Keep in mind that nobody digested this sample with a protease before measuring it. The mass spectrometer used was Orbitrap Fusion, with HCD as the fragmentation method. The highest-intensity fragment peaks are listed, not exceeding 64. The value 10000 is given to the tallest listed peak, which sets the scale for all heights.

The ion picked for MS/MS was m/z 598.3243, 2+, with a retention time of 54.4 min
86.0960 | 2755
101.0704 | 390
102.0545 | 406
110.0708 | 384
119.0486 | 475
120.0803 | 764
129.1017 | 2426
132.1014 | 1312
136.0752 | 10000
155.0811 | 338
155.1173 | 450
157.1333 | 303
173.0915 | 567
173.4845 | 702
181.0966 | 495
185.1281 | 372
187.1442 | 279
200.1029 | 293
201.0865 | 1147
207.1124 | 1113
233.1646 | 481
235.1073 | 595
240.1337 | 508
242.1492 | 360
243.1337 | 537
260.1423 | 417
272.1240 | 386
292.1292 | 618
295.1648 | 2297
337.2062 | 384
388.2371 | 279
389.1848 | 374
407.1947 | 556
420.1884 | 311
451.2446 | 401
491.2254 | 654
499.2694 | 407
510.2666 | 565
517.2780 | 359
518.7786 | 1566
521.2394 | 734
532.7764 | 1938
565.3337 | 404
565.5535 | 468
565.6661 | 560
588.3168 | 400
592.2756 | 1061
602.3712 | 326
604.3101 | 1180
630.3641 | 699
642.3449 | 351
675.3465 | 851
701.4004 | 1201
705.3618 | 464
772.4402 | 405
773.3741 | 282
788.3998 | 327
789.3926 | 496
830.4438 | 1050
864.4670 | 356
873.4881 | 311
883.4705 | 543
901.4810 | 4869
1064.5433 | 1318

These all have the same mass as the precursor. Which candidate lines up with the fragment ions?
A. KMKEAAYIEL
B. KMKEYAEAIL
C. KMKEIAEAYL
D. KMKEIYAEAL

C, KMKEIAEAYL. Matching the b and y ions to the spectrum gives 7 for A, 6 for B, 12 for C and 8 for D.

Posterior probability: 99%
Ion assignments:
136.0752 → imm. Y
901.4810 → b8
86.0960 → imm. L/I
295.1648 → y2
532.7764 → b9²⁺
1064.5433 → b9
132.1014 → y1
701.4004 → b6
201.0865 → int AE
207.1124 → int AY-CO
830.4438 → b7
630.3641 → b5
235.1073 → int AY
173.0915 → int AE-CO
883.4705 → b8-H2O
243.1337 → int EI
260.1423 → b2
499.2694 → b4-H2O
102.0545 → imm. E
451.2446 → b8²⁺
272.1240 → int AEA
389.1848 → int MKE
185.1281 → int IA
517.2780 → b4
602.3712 → a5
873.4881 → a8
157.1333 → int IA-CO
388.2371 → b3